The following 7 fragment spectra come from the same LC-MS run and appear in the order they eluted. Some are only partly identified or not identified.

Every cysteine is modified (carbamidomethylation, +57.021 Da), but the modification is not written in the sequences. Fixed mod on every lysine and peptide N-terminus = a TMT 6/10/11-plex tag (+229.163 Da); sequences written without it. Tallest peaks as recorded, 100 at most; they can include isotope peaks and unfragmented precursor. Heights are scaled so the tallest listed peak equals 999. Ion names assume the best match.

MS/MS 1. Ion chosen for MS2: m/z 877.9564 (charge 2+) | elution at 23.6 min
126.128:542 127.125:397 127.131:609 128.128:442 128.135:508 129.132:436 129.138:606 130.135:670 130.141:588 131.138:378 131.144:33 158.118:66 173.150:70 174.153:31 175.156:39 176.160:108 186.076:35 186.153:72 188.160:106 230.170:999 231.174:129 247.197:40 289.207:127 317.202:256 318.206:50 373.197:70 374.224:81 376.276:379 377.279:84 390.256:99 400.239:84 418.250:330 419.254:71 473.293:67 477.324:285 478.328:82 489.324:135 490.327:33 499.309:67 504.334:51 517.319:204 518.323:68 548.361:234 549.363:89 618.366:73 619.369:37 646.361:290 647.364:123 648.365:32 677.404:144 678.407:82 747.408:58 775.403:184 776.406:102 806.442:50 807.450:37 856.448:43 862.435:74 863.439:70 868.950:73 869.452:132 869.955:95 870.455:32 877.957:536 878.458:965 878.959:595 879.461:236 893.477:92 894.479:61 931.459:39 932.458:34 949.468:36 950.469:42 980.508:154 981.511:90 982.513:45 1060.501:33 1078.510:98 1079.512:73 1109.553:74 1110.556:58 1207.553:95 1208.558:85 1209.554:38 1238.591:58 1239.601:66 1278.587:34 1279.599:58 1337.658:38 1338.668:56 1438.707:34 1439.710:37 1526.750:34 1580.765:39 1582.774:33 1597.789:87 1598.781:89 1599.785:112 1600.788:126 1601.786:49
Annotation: 230.170 -> cleaved tag, 878.458 -> p^2+ M+1, 130.135 -> reporter, 127.131 -> reporter, 129.138 -> reporter, 878.959 -> p^2+ M+2, 130.141 -> reporter, 126.128 -> reporter, 877.957 -> p^2+, 128.135 -> reporter, 128.128 -> reporter, 129.132 -> reporter, 127.125 -> reporter, 376.276 -> y(1), 131.138 -> reporter, 418.250 -> b(2), 646.361 -> b(4), 477.324 -> y(2), 317.202 -> b(1), 879.461 -> p^2+ M+3, 548.361 -> y(3), 517.319 -> b(3), 775.403 -> b(5), 980.508 -> y(7), 677.404 -> y(4), 489.324 -> a(3), 869.452 -> p-17^2+, 231.174 -> cleaved tag M+1, 289.207 -> a(1), 647.364 -> b(4) M+1, 776.406 -> b(5) M+1, 390.256 -> a(2), 1078.510 -> b(8), 869.955 -> p-17^2+ M+1, 1207.553 -> b(9), 893.477 -> y(6), 981.511 -> y(7) M+1, 549.363 -> y(3) M+1, 1208.558 -> b(9) M+1, 400.239 -> b(2)-18, 377.279 -> y(1) M+1, 478.328 -> y(2) M+1, 678.407 -> y(4) M+1, 862.435 -> b(6), 1109.553 -> y(8), 868.950 -> p-18^2+, 618.366 -> a(4), 1079.512 -> b(8) M+1, 419.254 -> b(2) M+1, 863.439 -> b(6) M+1, 518.323 -> b(3) M+1, 499.309 -> b(3)-18, 1239.601 -> y(9) M+1, 894.479 -> y(6) M+1, 1110.556 -> y(8) M+1, 747.408 -> a(5), 1238.591 -> y(9), 1338.668 -> y(10) M+1, 806.442 -> y(5), 318.206 -> b(1) M+1, 982.513 -> y(7) M+2, 950.469 -> b(7) M+1, 931.459 -> b(7)-18, 1337.658 -> y(10), 1209.554 -> b(9) M+2, 807.450 -> y(5) M+1, 1439.710 -> y(11) M+1, 619.369 -> a(4) M+1, 949.468 -> b(7), 932.458 -> b(7)-18 M+1, 1438.707 -> y(11), 1278.587 -> b(10), 131.144 -> reporter, 490.327 -> a(3) M+1, 1060.501 -> b(8)-18, 870.455 -> p-17^2+ M+2, 648.365 -> b(4) M+2
Assignment: STVEESSEEATK
Chance of being right: 0.99
PTMs: only the fixed ones | Monoisotopic mass: 1753.8987 Da | Cleavages seen: 11 of 11

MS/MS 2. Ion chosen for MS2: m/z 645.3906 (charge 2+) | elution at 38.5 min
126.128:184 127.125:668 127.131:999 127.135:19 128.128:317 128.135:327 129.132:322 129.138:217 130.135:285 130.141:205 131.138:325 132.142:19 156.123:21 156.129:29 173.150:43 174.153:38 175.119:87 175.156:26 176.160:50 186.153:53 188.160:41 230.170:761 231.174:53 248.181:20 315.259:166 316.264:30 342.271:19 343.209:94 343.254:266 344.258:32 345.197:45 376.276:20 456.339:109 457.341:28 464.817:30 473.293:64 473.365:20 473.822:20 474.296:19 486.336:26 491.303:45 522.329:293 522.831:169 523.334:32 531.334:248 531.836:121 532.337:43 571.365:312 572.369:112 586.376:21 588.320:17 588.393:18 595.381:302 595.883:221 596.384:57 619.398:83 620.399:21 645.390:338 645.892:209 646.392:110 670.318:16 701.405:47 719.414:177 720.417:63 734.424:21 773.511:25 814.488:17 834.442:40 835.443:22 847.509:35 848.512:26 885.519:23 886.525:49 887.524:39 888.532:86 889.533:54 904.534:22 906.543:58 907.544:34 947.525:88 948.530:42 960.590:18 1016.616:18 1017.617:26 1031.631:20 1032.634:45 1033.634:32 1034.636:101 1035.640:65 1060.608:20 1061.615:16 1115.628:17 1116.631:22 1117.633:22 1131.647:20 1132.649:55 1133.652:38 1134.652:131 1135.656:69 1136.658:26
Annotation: 127.131 -> reporter, 230.170 -> cleaved tag, 127.125 -> reporter, 645.390 -> p^2+, 128.135 -> reporter, 131.138 -> reporter, 129.132 -> reporter, 128.128 -> reporter, 571.365 -> b(3), 130.135 -> reporter, 343.254 -> b(1), 129.138 -> reporter, 645.892 -> p^2+ M+1, 130.141 -> reporter, 126.128 -> reporter, 719.414 -> y(4), 315.259 -> a(1), 572.369 -> b(3) M+1, 646.392 -> p^2+ M+2, 456.339 -> b(2), 947.525 -> y(6), 473.293 -> y(2)-18, 720.417 -> y(4) M+1, 231.174 -> cleaved tag M+1, 701.405 -> y(4)-18, 491.303 -> y(2), 948.530 -> y(6) M+1, 834.442 -> y(5), 344.258 -> b(1) M+1, 316.264 -> a(1) M+1, 457.341 -> b(2) M+1, 835.443 -> y(5) M+1, 376.276 -> y(1), 127.135 -> reporter, 474.296 -> y(2)-18 M+1, 132.142 -> reporter M+1, 588.320 -> y(3)-18
Assignment: LLDLDDK
Chance of being right: 0.45
Runners-up: LIDIDDK, probability 0.45
The sequence fits with Ile and with Leu.

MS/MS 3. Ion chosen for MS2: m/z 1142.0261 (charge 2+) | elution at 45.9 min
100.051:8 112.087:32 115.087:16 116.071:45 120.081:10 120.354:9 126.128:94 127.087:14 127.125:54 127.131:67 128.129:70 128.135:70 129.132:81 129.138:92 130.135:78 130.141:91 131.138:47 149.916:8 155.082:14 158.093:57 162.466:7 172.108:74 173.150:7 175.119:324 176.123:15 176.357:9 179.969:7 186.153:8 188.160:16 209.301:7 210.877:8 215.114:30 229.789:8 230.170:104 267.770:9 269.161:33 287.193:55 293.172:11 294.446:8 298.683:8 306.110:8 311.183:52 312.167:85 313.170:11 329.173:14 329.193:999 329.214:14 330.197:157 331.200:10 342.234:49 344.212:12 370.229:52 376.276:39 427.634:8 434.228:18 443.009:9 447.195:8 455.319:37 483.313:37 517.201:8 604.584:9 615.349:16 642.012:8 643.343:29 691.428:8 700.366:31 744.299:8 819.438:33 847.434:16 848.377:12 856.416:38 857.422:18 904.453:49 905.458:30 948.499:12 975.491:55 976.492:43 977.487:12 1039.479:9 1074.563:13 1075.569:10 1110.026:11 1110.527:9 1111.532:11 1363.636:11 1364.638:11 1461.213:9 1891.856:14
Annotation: 329.193 -> y(3), 175.119 -> y(1), 330.197 -> y(3) M+1, 230.170 -> cleaved tag, 126.128 -> reporter, 129.138 -> reporter, 130.141 -> reporter, 312.167 -> y(3)-17, 129.132 -> reporter, 130.135 -> reporter, 128.135 -> reporter, 128.129 -> reporter, 127.131 -> reporter, 158.093 -> y(1)-17, 287.193 -> b(1), 975.491 -> b(8)-64, 127.125 -> reporter, 370.229 -> b(2)-64, 311.183 -> y(3)-18, 904.453 -> b(7)-64, 131.138 -> reporter, 976.492 -> b(8)-64 M+1, 856.416 -> y(8), 483.313 -> b(3)-64, 112.087 -> imm. R-17, 700.366 -> b(5)-64, 905.458 -> b(7)-64 M+1, 215.114 -> y(2)-17, 643.343 -> b(4)-64, 434.228 -> b(2), 857.422 -> y(8) M+1, 847.434 -> b(6)-64, 176.123 -> y(1) M+1, 127.087 -> internal PG-28, 155.082 -> internal PG, 1074.563 -> b(9)-64, 977.487 -> b(8)-64 M+2, 1110.026 -> p-64^2+, 313.170 -> y(3)-17 M+1, 1363.636 -> b(11)-64, 1364.638 -> b(11)-64 M+1, 120.081 -> imm. F, 1075.569 -> b(9)-64 M+1, 331.200 -> y(3) M+2, 1110.527 -> p-64^2+ M+1
Assignment: GM[Oxidation]LCGFGAVCEPSVEDPGR
Chance of being right: 0.70

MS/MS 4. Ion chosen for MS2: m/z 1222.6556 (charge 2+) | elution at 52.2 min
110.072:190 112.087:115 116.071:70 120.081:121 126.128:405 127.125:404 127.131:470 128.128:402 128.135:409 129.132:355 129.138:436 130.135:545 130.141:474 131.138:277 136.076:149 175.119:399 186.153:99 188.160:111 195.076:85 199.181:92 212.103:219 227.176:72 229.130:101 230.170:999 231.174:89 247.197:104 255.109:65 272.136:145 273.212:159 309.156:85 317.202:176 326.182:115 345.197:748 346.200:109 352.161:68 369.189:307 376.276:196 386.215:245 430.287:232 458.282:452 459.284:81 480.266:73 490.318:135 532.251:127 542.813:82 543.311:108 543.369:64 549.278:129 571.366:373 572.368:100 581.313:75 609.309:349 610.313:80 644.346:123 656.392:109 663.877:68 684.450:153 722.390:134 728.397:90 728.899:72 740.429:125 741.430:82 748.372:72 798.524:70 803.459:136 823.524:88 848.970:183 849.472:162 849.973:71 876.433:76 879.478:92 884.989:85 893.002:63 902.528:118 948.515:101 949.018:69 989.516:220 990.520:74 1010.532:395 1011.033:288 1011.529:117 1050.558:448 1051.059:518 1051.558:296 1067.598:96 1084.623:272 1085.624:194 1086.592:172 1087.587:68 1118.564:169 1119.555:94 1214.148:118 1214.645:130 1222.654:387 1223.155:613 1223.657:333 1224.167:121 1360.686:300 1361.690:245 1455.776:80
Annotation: 230.170 -> cleaved tag, 345.197 -> b(1), 1223.155 -> p^2+ M+1, 130.135 -> reporter, 1051.059 -> y(17)^2+ M+1, 130.141 -> reporter, 127.131 -> reporter, 458.282 -> b(2), 1050.558 -> y(17)^2+, 129.138 -> reporter, 128.135 -> reporter, 126.128 -> reporter, 127.125 -> reporter, 128.128 -> reporter, 175.119 -> y(1), 1222.654 -> p^2+, 571.366 -> b(3), 129.132 -> reporter, 1223.657 -> p^2+ M+2, 369.189 -> y(3)-17, 1360.686 -> y(11), 1051.558 -> y(17)^2+ M+2, 131.138 -> reporter, 1084.623 -> b(7), 386.215 -> y(3), 1361.690 -> y(11) M+1, 430.287 -> a(2), 989.516 -> y(8), 212.103 -> internal PN, 1085.624 -> b(7) M+1, 848.970 -> b(12)^2+, 317.202 -> a(1), 1118.564 -> y(9), 849.472 -> b(12)^2+ M+1, 684.450 -> b(4), 136.076 -> imm. Y, 272.136 -> y(2)-17, 1214.645 -> p-17^2+ M+1, 549.278 -> y(4), 532.251 -> y(4)-17, 1224.167 -> p^2+ M+3, 1214.148 -> p-17^2+, 112.087 -> imm. R-17, 346.200 -> b(1) M+1, 948.515 -> b(14)^2+, 572.368 -> b(3) M+1, 1067.598 -> b(7)-17, 199.181 -> internal II-28, 728.397 -> b(10)^2+, 231.174 -> cleaved tag M+1, 823.524 -> b(5)-17, 459.284 -> b(2) M+1, 876.433 -> y(7), 990.520 -> y(8) M+1, 728.899 -> b(10)^2+ M+1, 227.176 -> internal II, 748.372 -> y(6), 849.973 -> b(12)^2+ M+2, 949.018 -> b(14)^2+ M+1, 663.877 -> b(9)^2+, 543.369 -> a(3)
Assignment: DIILREDLEELQAQYPNR
Chance of being right: 0.99
PTMs: only the fixed ones | Monoisotopic mass: 2443.2910 Da | Cleavages seen: 12 of 17

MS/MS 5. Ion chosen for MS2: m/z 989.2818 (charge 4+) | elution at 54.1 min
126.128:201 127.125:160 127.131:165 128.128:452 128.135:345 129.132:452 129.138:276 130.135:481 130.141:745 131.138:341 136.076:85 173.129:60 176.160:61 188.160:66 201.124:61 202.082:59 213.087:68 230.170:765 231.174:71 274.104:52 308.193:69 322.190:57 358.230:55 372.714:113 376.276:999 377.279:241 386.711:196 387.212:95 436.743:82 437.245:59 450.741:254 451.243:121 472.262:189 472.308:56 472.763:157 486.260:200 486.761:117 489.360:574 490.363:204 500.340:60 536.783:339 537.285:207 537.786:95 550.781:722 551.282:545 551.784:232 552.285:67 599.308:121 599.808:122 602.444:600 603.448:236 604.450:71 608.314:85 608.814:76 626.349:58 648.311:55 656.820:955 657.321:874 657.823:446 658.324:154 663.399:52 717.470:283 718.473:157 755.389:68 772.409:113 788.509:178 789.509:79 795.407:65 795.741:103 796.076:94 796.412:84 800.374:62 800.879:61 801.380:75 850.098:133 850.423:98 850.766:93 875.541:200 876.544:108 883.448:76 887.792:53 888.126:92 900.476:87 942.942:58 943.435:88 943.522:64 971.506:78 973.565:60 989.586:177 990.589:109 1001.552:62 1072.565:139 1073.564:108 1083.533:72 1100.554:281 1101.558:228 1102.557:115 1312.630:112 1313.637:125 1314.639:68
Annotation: no ion series assigned
Assignment: unidentified
Several fragments fit a peptide of similar m/z: QREEQAEPDGTEVADKAAYLTSLNSADLLK/4 at m/z 988.28, with 376.276 -> y(1), 489.360 -> y(2), 602.444 -> y(3), 717.470 -> y(4), 788.509 -> y(5), 875.541 -> y(6), 900.476 -> b(5), 971.506 -> b(6), 989.586 -> y(7), 1100.554 -> b(7), 1312.630 -> b(9)

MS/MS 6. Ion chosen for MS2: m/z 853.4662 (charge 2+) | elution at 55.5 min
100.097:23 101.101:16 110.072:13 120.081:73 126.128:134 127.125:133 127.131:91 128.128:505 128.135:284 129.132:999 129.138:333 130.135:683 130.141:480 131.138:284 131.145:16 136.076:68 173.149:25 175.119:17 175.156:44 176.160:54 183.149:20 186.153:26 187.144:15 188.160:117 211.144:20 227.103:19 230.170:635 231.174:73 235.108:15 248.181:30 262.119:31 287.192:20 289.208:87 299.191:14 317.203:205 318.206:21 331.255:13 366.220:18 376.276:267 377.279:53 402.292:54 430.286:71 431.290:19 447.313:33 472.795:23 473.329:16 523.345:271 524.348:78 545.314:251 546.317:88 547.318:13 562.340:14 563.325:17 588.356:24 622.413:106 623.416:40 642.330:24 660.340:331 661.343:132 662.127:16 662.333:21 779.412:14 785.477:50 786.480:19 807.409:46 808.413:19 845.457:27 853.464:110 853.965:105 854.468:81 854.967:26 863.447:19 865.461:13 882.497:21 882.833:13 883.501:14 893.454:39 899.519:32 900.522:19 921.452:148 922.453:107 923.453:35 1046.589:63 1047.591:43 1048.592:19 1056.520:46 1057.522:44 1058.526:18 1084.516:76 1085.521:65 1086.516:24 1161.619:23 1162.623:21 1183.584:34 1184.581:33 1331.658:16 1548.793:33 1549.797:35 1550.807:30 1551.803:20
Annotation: 129.132 -> reporter, 130.135 -> reporter, 230.170 -> cleaved tag, 128.128 -> reporter, 130.141 -> reporter, 129.138 -> reporter, 660.340 -> b(4), 128.135 -> reporter, 131.138 -> reporter, 523.345 -> y(2), 376.276 -> y(1), 545.314 -> b(3), 317.203 -> b(1), 921.452 -> b(6), 126.128 -> reporter, 127.125 -> reporter, 661.343 -> b(4) M+1, 853.464 -> p^2+, 922.453 -> b(6) M+1, 622.413 -> y(3), 853.965 -> p^2+ M+1, 127.131 -> reporter, 546.317 -> b(3) M+1, 289.208 -> a(1), 854.468 -> p^2+ M+2, 524.348 -> y(2) M+1, 1084.516 -> b(7), 120.081 -> imm. F, 231.174 -> cleaved tag M+1, 430.286 -> b(2), 136.076 -> imm. Y, 1085.521 -> b(7) M+1, 1046.589 -> y(6), 402.292 -> a(2), 377.279 -> y(1) M+1, 785.477 -> y(4), 1056.520 -> a(7), 807.409 -> b(5), 1057.522 -> a(7) M+1, 1047.591 -> y(6) M+1, 623.416 -> y(3) M+1, 893.454 -> a(6), 923.453 -> b(6) M+2, 1183.584 -> b(8), 1184.581 -> b(8) M+1, 899.519 -> y(5), 262.119 -> internal FN, 854.967 -> p^2+ M+3, 642.330 -> b(4)-18, 1086.516 -> b(7) M+2, 1161.619 -> y(7), 318.206 -> b(1) M+1, 1162.623 -> y(7) M+1, 882.497 -> y(5)-17, 786.480 -> y(4) M+1, 1048.592 -> y(6) M+2, 808.413 -> b(5) M+1, 900.522 -> y(5) M+1, 431.290 -> b(2) M+1, 1058.526 -> a(7) M+2, 131.145 -> reporter, 779.412 -> a(5), 883.501 -> y(5)-17 M+1, 547.318 -> b(3) M+2
Assignment: SLDDFNYVFK
Chance of being right: 0.99
PTMs: only the fixed ones | Monoisotopic mass: 1704.9129 Da | Cleavages seen: 9 of 9

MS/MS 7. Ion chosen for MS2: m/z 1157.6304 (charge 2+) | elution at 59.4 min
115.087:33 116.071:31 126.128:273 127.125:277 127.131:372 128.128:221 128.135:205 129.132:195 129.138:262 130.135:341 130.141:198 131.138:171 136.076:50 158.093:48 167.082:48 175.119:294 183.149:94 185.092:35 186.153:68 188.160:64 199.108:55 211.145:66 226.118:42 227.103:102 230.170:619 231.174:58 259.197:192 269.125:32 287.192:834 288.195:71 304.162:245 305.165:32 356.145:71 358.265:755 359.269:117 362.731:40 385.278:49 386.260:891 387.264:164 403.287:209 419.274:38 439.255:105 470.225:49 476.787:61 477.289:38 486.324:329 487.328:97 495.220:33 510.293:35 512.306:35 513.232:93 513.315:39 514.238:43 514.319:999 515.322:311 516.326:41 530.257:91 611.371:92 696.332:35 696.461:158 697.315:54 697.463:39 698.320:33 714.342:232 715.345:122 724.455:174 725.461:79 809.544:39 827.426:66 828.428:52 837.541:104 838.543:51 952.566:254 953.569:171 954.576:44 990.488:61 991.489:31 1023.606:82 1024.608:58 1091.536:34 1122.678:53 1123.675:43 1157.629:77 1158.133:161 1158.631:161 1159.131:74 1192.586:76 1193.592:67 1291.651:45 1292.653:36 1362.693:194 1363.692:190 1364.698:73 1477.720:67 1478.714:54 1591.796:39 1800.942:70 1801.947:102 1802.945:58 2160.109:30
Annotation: 514.319 -> b(3), 386.260 -> b(2), 287.192 -> b(1), 358.265 -> a(2), 230.170 -> cleaved tag, 127.131 -> reporter, 130.135 -> reporter, 486.324 -> a(3), 515.322 -> b(3) M+1, 175.119 -> y(1), 127.125 -> reporter, 126.128 -> reporter, 129.138 -> reporter, 952.566 -> b(7), 304.162 -> y(2), 714.342 -> y(6), 128.128 -> reporter, 128.135 -> reporter, 130.141 -> reporter, 129.132 -> reporter, 1362.693 -> y(12), 259.197 -> a(1), 1363.692 -> y(12) M+1, 724.455 -> b(5), 953.569 -> b(7) M+1, 131.138 -> reporter, 387.264 -> b(2) M+1, 1158.133 -> p^2+ M+1, 1158.631 -> p^2+ M+2, 696.461 -> a(5), 715.345 -> y(6) M+1, 359.269 -> a(2) M+1, 439.255 -> internal PLLD, 837.541 -> b(6), 1801.947 -> y(16) M+1, 227.103 -> internal PE, 487.328 -> a(3) M+1, 183.149 -> internal PL-28, 513.232 -> y(4)-17, 611.371 -> b(4), 530.257 -> y(4), 1023.606 -> b(8), 725.461 -> b(5) M+1, 1157.629 -> p^2+, 1192.586 -> y(10), 1159.131 -> p^2+ M+3, 1364.698 -> y(12) M+2, 356.145 -> internal PEE, 288.195 -> b(1) M+1, 1800.942 -> y(16), 1477.720 -> y(13), 1193.592 -> y(10) M+1, 827.426 -> y(7), 211.145 -> internal PL, 990.488 -> y(8), 1802.945 -> y(16) M+2, 231.174 -> cleaved tag M+1, 1024.608 -> b(8) M+1, 199.108 -> internal PE-28, 1478.714 -> y(13) M+1, 697.315 -> y(6)-17, 1122.678 -> b(9), 828.428 -> y(7) M+1, 838.543 -> b(6) M+1, 136.076 -> imm. Y, 158.093 -> y(1)-17, 167.082 -> internal PS-18, 1291.651 -> y(11), 954.576 -> b(7) M+2, 514.238 -> y(4)-17 M+1, 1123.675 -> b(9) M+1, 226.118 -> internal QP, 516.326 -> b(3) M+2, 809.544 -> a(6), 697.463 -> a(5) M+1, 1292.653 -> y(11) M+1, 510.293 -> internal PLLDA, 696.332 -> y(6)-18, 185.092 -> internal PS, 1091.536 -> y(9), 698.320 -> y(6)-17 M+1, 305.165 -> y(2) M+1, 991.489 -> y(8) M+1
Assignment: GVQPLLDAVTTYLPSPEER
Chance of being right: 0.99
PTMs: only the fixed ones | Monoisotopic mass: 2313.2419 Da | Cleavages seen: 16 of 18

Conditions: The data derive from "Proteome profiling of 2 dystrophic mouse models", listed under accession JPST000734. Material from Mus musculus was analysed. Recorded for this sample: strain: C57BL/6 background; material: tibialis anterior muscle; health: mixed: healthy and Duchenne muscular dystrophy models; time: 80 weeks of age; multiplexed genotypes: wild type, mdx, mdx52 (3 mice each); fraction: IEF fraction 25. Proteolysis: trypsin. The instrument was Q Exactive, and the fragmentation method was HCD.